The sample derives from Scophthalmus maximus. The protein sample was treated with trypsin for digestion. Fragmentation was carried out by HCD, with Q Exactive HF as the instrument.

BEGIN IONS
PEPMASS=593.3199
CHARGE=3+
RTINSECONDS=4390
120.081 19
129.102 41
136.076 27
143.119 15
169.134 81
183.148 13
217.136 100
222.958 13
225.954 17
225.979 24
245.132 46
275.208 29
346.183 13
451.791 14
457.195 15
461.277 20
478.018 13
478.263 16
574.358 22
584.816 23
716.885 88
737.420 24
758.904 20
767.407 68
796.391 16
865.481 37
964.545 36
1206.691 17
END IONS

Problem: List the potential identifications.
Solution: LMTPEEIVQYIADKK [high]

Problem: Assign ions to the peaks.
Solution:
129.102: y_1-H2O
136.076: Y immonium
217.136: a_2
245.132: b_2
275.208: y_2
346.183: b_3
457.195: internal TPEE
461.277: y_4
478.263: y_12+++
574.358: y_5
716.885: y_12++
737.420: y_6
758.904: y_13-NH3++
767.407: y_13++
796.391: b_7-H2O
865.481: y_7
964.545: y_8
1206.691: y_10